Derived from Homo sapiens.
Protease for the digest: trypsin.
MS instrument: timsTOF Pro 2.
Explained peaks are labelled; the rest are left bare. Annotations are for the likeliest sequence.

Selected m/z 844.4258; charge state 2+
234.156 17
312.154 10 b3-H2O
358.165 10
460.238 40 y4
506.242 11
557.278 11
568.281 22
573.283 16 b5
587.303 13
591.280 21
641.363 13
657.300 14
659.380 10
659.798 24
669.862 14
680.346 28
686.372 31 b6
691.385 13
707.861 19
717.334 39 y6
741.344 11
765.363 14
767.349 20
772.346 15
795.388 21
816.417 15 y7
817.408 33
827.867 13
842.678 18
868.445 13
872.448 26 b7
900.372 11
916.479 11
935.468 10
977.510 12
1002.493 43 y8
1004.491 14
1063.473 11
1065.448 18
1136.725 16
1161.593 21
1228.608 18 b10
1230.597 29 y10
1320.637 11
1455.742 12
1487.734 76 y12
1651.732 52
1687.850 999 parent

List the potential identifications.
VTEKDIWVQEPESK
Estimated probability: 0.99
Also possible: none

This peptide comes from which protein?
Amine oxidase [flavin-containing] A (MAOA, P21397), residues 466 to 479.

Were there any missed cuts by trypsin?
Yes, 1; the enzyme did not cut after K4.

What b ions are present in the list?
b5, b6, b7 and b10.

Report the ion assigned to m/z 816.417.
The ion y7 accounts for m/z 816.417: the last 7 residues (VQEPESK), charge 1+.